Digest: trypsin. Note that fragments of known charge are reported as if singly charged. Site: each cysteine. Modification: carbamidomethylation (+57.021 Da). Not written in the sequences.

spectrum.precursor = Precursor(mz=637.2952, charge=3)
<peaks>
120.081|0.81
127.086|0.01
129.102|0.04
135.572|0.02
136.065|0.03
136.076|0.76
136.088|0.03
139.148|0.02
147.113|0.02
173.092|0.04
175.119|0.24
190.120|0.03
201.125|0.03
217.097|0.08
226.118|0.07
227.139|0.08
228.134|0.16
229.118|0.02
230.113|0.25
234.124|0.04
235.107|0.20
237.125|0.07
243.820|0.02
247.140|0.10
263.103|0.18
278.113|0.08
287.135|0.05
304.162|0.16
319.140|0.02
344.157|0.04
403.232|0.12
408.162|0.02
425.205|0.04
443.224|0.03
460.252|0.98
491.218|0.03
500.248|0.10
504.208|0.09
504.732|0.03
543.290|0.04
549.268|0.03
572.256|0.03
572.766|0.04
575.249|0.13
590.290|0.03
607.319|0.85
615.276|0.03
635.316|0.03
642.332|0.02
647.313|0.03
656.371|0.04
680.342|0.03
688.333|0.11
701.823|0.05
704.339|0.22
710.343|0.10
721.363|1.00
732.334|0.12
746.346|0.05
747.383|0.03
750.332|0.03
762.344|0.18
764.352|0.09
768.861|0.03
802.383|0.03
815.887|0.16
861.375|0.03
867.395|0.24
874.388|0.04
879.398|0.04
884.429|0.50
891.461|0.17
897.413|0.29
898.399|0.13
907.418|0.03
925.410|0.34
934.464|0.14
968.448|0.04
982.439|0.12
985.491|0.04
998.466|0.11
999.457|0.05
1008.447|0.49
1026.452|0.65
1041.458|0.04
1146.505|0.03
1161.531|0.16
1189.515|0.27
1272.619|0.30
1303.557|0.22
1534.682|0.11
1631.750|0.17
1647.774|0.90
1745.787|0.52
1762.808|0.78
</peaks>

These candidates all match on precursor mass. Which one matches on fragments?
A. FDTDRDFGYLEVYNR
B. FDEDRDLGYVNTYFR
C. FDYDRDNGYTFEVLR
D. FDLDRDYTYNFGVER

The answer is D. Count of matched b and y ions: 5 for A, 4 for B, 4 for C and 19 for D.

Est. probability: 99%
Fragment assignments:
120.081 F immonium
136.076 Y immonium
175.119 y1
201.125 int DL-CO
229.118 int DL
235.107 a2
263.103 b2
278.113 int YN
287.135 y2-NH3
304.162 y2
319.140 int NFG
403.232 y3
443.224 y4-NH3
460.252 y4
491.218 b4
500.248 int DLDR
504.732 b8-H2O++
590.290 y5-NH3
607.319 y5
647.313 b5
701.823 y11-NH3++
704.339 y6-NH3
710.343 y11++
721.363 y6
762.344 b6
815.887 y13-NH3++
867.395 y7-NH3
884.429 y7
897.413 a7
925.410 b7
968.448 y8-NH3
998.466 a8
1008.447 b8-H2O
1026.452 b8
1161.531 a9
1189.515 b9
1303.557 b10
1534.682 y12
1647.774 y13
1745.787 y14-NH3
1762.808 y14